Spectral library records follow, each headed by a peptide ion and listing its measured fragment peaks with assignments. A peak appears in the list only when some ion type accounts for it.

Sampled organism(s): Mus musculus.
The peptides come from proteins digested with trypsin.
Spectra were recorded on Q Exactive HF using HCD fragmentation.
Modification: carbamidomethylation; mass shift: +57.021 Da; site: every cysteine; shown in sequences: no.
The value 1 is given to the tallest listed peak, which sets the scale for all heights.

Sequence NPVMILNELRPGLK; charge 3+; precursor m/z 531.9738
129.102	1.000 (y1-H2O)
130.086	0.591 (y1-NH3)
147.112	0.640 (y1)
184.108	0.167 (a2)
195.075	0.291 (b2-NH3)
212.102	0.202 (b2)
294.143	0.483 (b3-NH3)
311.171	0.322 (b3)
342.232	0.232 (y6++)
414.270	0.448 (y4)
463.771	0.257 (y8++)
520.315	0.593 (y9++)
570.371	0.472 (y5)
576.857	0.310 (y10++)
642.379	0.340 (y11++)
683.455	0.561 (y6)
812.493	0.315 (y7)
909.512	0.161 (y8-NH3)
926.541	0.837 (y8)
1039.624	0.721 (y9)
1152.699	0.186 (y10)
Chance of being right: 99%

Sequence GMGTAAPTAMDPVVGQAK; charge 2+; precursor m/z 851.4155
129.102	0.108 (y1-H2O)
147.113	0.107 (y1)
159.077	0.062 (internal GT)
161.073	0.049 (a2)
169.097	0.042 (internal AP)
181.096	0.047 (internal PT-H2O)
189.068	0.121 (b2)
197.127	0.069 (internal PV)
199.107	0.198 (internal PT)
200.102	0.047 (internal QA)
212.101	0.141 (internal GTA-H2O)
230.112	0.049 (internal GTA)
252.133	0.044 (internal APT-H2O)
270.143	0.101 (internal APT)
312.155	0.081 (internal DPV)
329.126	0.110 (b4-H2O)
400.164	0.217 (b5-H2O)
403.229	0.271 (y4)
418.172	0.085 (b5)
471.199	0.405 (b6-H2O)
502.295	0.259 (y5)
516.212	0.343 (internal PTAMD)
607.315	0.093 (y12++)
698.417	1.000 (y7)
813.448	0.180 (y8)
944.488	0.108 (y9)
1015.514	0.127 (y10)
1116.559	0.105 (y11)
1195.600	0.084 (y12-H2O)
1213.620	0.943 (y12)
1284.659	0.151 (y13)
1355.694	0.081 (y14)
Chance of being right: 99%

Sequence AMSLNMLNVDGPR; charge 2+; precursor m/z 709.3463
127.086	0.604 (internal GP-CO)
155.081	0.144 (internal GP)
173.128	0.370 (internal SL-CO)
175.090	0.406 (a2)
175.118	0.302 (y1)
183.112	0.160 (internal SL-H2O)
201.123	0.160 (internal SL)
203.084	0.408 (b2)
255.144	0.048 (y2-NH3)
272.105	0.298 (b3-H2O)
290.117	0.261 (b3)
329.192	1.000 (y3)
359.174	0.049 (internal LNM)
444.220	0.149 (y4)
500.217	0.062 (b5-NH3)
543.294	0.046 (y5)
657.327	0.374 (y6)
770.415	0.425 (y7)
901.451	0.254 (y8)
998.474	0.051 (y9-NH3)
1015.496	0.533 (y9)
1128.568	0.063 (y10)
1215.613	0.214 (y11)
Chance of being right: 99%

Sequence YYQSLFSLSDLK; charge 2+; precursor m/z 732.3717
120.081	0.266 (Imm-F)
129.102	0.124 (y1-H2O)
130.086	0.055 (y1-NH3)
136.075	1.000 (Imm-Y)
147.112	0.100 (y1)
173.128	0.063 (internal SL-CO)
198.087	0.053 (internal QS-H2O)
201.122	0.075 (internal SL)
216.097	0.063 (internal QS)
233.164	0.039 (internal LF-CO)
235.107	0.038 (internal FS)
260.196	0.170 (y2)
261.159	0.029 (internal LF)
292.129	0.076 (internal YQ)
299.138	0.507 (a2)
311.172	0.039 (internal QSL-H2O)
327.133	0.104 (b2)
329.182	0.024 (internal QSL)
330.182	0.047 (internal SLF-H2O)
348.191	0.062 (internal SLF)
375.222	0.063 (y3)
403.180	0.042 (internal SLSD)
455.187	0.036 (b3)
462.254	0.133 (y4)
524.213	0.028 (b4-H2O)
560.309	0.031 (y10-H2O++)
575.343	0.060 (y5)
662.370	0.170 (y6)
809.435	0.188 (y7)
922.518	0.075 (y8)
1009.552	0.183 (y9)
1120.588	0.091 (y10-NH3)
1137.609	0.075 (y10)
Chance of being right: 99%